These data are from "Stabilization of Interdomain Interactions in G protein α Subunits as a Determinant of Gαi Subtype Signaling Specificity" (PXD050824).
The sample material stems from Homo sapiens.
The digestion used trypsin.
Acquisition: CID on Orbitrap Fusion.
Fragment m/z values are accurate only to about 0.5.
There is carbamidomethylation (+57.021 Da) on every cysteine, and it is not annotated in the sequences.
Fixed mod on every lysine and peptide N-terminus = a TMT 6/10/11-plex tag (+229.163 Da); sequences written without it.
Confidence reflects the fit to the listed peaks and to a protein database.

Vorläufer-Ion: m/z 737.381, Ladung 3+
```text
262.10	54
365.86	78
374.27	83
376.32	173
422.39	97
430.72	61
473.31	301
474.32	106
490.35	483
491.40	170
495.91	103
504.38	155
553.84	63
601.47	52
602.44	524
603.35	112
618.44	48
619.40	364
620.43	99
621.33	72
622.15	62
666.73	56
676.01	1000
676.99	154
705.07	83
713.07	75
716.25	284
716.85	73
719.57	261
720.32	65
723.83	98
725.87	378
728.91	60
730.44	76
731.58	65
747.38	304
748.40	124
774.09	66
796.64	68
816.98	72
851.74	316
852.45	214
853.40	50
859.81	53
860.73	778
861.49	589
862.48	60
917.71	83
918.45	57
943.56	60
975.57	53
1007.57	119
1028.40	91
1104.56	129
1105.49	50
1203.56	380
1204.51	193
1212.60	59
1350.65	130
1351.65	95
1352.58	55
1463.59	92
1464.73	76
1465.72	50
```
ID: LDESGEDEVFLQENK (0.99)
Molecular formula: C90[13C]8H154N20[15N]2O35
Bonds covered: 7 of 14
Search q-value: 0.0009
Observed mass: 2209.121 Da
Peaks accounted for: [(374.27, "y_4++"), (376.32, "y_1"), (473.31, "y_2-NH3"), (474.32, "y_2-NH3 isotope"), (490.35, "y_2"), (491.40, "y_2 isotope"), (504.38, "y_6++"), (553.84, "y_7++"), (601.47, "y_3-H2O"), (602.44, "b_9++"), (618.44, "y_8++"), (619.40, "y_3"), (620.43, "y_3 isotope"), (676.01, "y_9++ or b_10++"), (723.83, "b_11-H2O++ or b_11-NH3++"), (730.44, "y_4-NH3"), (747.38, "y_4"), (748.40, "y_4 isotope"), (796.64, "b_12++"), (860.73, "b_13++ or y_5"), (975.57, "b_7"), (1007.57, "y_6"), (1104.56, "b_8"), (1105.49, "b_8 isotope"), (1203.56, "b_9"), (1204.51, "b_9 isotope"), (1350.65, "b_10 or y_9"), (1463.59, "b_11"), (1464.73, "b_11 isotope")]